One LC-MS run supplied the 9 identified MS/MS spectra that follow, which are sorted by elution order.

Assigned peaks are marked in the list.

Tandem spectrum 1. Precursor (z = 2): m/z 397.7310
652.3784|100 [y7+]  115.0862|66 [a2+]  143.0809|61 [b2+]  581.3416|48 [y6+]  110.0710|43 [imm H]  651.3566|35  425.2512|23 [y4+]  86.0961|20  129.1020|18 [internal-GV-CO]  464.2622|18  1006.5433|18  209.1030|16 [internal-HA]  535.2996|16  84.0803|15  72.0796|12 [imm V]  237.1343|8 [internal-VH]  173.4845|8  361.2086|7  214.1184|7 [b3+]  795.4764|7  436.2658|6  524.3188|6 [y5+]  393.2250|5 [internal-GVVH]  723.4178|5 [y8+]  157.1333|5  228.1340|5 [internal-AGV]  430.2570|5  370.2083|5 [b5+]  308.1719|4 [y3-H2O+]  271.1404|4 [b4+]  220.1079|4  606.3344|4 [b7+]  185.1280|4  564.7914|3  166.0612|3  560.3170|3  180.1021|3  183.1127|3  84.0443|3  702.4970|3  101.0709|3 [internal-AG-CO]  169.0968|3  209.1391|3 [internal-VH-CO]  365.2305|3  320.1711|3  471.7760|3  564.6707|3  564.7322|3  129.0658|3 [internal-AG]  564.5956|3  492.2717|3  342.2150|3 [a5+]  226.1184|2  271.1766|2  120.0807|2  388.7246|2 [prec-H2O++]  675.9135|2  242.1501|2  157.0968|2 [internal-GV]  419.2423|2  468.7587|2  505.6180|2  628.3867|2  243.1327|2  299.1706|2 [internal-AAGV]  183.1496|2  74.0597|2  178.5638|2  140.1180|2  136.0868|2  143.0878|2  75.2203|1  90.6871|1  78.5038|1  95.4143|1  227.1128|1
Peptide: AAAGVVHAV
Est. probability: 99%
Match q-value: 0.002
Observed mass: 793.447 Da

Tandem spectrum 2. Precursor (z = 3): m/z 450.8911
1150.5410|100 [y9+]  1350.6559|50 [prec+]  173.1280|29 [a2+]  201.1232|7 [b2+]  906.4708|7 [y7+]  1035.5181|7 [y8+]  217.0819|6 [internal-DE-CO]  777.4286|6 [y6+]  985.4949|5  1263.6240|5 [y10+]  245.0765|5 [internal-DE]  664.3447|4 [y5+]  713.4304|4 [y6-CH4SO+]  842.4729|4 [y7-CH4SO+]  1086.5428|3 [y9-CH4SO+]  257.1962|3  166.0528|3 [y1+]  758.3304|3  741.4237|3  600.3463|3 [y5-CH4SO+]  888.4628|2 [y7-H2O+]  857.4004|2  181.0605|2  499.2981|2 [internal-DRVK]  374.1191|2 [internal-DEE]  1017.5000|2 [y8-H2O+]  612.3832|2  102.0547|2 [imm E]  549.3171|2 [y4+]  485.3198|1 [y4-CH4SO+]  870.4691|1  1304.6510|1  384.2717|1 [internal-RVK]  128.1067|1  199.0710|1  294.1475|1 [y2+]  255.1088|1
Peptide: SLDEELDRVKM[+15.9949]
Est. probability: 99%
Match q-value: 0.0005
Observed mass: 1349.651 Da

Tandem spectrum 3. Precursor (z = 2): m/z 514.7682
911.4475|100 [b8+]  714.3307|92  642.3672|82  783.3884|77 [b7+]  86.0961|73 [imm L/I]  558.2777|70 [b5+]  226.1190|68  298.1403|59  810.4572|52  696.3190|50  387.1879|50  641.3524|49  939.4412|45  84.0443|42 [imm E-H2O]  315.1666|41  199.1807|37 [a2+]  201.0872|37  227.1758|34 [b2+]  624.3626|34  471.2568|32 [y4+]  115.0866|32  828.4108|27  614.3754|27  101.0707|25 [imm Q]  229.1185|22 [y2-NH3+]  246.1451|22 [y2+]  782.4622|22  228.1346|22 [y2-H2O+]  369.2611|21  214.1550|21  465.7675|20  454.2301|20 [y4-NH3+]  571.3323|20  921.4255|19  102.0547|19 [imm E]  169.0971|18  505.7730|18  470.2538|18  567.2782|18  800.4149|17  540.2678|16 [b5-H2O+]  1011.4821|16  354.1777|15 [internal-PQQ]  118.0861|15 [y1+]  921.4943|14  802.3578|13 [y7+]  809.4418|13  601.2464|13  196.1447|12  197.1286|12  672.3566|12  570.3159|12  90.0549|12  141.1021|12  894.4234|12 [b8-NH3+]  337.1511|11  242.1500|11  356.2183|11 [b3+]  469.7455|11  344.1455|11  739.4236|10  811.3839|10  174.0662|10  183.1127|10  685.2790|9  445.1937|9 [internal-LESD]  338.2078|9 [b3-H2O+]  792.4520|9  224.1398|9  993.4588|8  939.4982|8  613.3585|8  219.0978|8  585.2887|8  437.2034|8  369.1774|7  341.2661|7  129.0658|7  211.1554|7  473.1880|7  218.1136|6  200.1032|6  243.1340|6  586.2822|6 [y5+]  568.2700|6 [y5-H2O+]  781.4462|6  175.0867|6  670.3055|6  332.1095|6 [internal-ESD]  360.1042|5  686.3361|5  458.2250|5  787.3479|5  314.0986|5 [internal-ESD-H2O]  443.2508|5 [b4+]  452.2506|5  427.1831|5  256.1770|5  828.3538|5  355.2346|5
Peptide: ILESDPQQV
Est. probability: 99%
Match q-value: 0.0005
Observed mass: 1027.522 Da
Apparently also in the isolation window: QIIDDEPQA/2 at m/z 514.75, with 90.0549 -> y1+, 218.1136 -> y2+, 242.1500 -> b2+, 315.1666 -> y3+, 355.2346 -> b3+, 585.2887 -> b5+, 714.3307 -> b6+, 787.3479 -> y7+, 811.3839 -> b7+, 939.4412 -> b8+

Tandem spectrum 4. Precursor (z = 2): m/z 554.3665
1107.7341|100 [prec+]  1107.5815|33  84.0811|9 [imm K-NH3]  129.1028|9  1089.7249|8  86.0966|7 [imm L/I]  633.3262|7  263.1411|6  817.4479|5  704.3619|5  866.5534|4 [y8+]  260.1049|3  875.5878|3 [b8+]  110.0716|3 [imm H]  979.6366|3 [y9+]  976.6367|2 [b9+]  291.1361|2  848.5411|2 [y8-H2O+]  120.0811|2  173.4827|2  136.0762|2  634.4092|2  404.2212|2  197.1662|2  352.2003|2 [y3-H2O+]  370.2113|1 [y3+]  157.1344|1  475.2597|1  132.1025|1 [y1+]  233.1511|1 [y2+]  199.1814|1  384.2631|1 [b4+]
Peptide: KLAAKLIHTL
Est. probability: 90%
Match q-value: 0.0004
Observed mass: 1106.718 Da

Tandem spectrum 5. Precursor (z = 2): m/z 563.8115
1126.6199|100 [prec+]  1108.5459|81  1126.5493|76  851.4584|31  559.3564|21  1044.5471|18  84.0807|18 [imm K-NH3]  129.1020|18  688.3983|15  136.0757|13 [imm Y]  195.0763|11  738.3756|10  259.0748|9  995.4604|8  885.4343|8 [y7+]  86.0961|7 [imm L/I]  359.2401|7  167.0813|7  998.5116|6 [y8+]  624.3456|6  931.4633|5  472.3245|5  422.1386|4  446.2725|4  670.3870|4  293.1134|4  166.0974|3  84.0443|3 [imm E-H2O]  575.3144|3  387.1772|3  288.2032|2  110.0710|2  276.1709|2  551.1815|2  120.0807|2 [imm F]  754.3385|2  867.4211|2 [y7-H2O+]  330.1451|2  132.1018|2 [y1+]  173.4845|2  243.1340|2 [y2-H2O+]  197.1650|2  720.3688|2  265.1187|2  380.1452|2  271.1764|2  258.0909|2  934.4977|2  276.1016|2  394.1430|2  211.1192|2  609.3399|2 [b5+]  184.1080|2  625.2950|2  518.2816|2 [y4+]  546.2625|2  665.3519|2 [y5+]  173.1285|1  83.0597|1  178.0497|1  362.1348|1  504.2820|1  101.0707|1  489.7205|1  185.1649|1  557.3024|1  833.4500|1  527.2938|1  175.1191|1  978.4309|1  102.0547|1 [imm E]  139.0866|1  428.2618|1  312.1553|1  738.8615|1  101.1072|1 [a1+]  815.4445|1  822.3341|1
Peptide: KLGYFKEEL
Est. probability: 85%
Next best: none of these, 15%
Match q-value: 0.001
Observed mass: 1125.608 Da
Apparently also in the isolation window: QM[+15.9949]YESLARL/2 at m/z 563.78, with 276.1016 -> b2+, 288.2032 -> y2+, 359.2401 -> y3+, 472.3245 -> y4+, 559.3564 -> y5+, 688.3983 -> y6+, 851.4584 -> y7+, 995.4604 -> b8+

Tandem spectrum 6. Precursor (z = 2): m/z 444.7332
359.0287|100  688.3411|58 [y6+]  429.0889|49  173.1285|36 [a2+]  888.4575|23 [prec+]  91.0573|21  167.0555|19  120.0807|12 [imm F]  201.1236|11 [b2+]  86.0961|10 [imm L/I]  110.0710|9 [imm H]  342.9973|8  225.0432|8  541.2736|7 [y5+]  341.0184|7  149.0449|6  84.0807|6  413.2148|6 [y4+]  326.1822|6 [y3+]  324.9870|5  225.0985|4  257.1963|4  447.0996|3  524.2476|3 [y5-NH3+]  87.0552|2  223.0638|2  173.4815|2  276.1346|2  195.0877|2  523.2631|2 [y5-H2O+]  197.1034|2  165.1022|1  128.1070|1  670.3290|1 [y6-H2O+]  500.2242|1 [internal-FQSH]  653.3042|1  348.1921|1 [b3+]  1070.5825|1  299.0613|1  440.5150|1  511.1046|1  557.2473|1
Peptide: SLFQSHGL
Est. probability: 99%
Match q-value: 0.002
Observed mass: 887.452 Da

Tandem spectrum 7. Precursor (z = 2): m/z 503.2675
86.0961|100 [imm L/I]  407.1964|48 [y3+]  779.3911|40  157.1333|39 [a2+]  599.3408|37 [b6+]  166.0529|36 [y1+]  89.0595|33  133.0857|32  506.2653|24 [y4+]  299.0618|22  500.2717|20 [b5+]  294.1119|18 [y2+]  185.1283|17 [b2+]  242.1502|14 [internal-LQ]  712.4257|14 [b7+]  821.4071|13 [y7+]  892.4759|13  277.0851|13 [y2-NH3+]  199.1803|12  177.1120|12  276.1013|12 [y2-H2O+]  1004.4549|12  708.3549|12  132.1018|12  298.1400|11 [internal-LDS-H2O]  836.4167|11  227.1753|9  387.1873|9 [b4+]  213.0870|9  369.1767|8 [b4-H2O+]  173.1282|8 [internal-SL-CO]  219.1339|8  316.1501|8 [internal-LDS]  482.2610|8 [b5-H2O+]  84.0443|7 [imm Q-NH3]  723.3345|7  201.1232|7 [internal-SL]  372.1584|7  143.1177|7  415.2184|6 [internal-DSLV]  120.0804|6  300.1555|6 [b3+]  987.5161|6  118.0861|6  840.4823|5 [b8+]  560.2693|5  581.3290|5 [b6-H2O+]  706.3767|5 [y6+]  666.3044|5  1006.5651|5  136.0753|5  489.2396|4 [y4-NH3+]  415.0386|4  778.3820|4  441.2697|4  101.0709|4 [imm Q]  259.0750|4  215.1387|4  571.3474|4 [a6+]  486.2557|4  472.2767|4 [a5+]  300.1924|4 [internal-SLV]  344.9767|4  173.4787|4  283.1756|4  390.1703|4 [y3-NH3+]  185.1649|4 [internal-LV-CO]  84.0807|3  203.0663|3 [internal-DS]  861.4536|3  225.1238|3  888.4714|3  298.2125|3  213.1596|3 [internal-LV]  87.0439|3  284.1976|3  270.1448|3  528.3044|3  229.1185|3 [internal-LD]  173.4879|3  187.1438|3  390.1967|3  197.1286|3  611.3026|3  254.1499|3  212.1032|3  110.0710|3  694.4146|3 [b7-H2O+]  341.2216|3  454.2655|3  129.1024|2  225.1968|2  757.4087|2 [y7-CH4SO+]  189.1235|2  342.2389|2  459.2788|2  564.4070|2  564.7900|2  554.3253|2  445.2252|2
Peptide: ALDSLVLQM[+15.9949]
Est. probability: 99%
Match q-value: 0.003
Observed mass: 1004.520 Da

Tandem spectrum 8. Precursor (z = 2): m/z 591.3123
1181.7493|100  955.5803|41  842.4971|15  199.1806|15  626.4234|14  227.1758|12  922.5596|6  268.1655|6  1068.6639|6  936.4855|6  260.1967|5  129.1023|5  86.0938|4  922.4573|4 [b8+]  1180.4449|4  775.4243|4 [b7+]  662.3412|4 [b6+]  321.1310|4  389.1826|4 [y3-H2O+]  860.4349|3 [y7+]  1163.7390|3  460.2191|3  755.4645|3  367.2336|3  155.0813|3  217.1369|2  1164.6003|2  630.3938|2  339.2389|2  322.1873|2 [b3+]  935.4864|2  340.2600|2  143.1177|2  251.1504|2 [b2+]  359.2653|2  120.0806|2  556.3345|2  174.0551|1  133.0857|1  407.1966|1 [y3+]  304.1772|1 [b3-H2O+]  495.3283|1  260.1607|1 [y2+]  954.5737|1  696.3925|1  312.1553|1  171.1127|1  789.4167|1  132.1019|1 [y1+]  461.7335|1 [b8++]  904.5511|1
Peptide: HLAPGWLM[+15.9949]QL
Est. probability: 90%
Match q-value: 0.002
Observed mass: 1180.610 Da
Apparently also in the isolation window: ILLSEPGLVKL/2 at m/z 591.38, with 227.1758 -> b2+, 260.1967 -> y2+, 340.2600 -> b3+, 359.2653 -> y3+, 556.3345 -> b5+, 626.4234 -> y6+, 755.4645 -> y7+, 842.4971 -> y8+, 922.5596 -> b9+, 955.5803 -> y9+, 1068.6639 -> y10+

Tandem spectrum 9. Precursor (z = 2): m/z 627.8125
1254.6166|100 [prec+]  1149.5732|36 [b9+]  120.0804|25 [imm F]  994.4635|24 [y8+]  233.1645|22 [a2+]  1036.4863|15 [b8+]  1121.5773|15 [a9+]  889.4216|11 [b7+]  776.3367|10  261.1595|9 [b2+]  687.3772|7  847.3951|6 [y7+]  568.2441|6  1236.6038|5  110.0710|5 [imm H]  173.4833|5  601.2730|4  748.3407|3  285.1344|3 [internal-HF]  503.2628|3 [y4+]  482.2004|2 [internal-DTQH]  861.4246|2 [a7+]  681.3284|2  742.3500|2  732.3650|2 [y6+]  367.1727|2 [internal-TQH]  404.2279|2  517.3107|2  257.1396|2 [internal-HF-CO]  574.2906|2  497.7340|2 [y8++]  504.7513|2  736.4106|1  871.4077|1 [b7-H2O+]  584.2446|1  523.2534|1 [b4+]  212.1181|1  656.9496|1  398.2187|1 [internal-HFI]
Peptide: FLFDTQHFIS
Est. probability: 99%
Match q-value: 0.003
Observed mass: 1253.610 Da

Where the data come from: Organism: Homo sapiens. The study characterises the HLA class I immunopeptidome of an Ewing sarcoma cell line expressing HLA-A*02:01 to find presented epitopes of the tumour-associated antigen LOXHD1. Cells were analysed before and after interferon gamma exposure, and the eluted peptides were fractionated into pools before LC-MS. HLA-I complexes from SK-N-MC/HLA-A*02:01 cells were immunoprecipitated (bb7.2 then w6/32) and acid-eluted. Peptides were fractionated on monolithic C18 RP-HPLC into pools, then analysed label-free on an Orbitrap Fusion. Recorded for this sample: run type: fraction series; strain: SK-N-MC expressing HLA-A*02:01; material: cells; health: Ewing sarcoma; treatment: untreated; extract: HLA class I peptides (bb7.2 immunoprecipitation); fraction: 2. These are peptides measured without any protease digest. Which instrument? Orbitrap Fusion.